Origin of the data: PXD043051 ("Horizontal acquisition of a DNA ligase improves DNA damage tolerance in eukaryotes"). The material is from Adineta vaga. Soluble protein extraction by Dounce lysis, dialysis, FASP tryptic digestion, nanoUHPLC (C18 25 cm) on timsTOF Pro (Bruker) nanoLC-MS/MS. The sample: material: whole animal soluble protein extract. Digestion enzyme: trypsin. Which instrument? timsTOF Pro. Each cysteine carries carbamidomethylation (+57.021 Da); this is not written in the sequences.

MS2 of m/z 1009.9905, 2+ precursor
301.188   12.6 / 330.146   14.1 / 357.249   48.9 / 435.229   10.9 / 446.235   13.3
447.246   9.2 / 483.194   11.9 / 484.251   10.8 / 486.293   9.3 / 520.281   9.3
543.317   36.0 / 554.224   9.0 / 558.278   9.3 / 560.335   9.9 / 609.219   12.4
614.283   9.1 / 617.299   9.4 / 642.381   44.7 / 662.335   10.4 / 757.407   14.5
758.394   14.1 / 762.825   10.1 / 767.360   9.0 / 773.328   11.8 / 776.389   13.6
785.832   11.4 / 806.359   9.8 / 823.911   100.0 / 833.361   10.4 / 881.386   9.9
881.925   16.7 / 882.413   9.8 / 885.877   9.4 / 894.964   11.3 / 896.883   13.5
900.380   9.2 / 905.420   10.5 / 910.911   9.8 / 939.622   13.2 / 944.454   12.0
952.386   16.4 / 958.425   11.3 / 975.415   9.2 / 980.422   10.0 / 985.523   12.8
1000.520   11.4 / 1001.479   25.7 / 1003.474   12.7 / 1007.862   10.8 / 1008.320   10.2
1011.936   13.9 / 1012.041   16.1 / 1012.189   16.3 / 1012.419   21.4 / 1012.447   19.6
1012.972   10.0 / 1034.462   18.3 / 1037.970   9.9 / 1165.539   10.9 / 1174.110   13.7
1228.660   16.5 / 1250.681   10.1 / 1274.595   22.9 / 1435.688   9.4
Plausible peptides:
#1 GSIDPFQCELDDVGEPIK | fairly confident, 90%
Molecular formula: C87H135N21O32S
Theoretical neutral mass: 2017.9303 Da
Precursor mass error: +17.9 ppm
Explained intensity: 24%
Bond coverage: 8 of 17
Precursor neutral mass: 2017.966 Da
Peak labels:
y3	357.25
y9-H2O^2+	484.25
y4	486.29
y5	543.32
b6	617.30
y6	642.38
y7	757.41
y9	985.52
precursor-NH3^2+	1001.48
y11	1274.60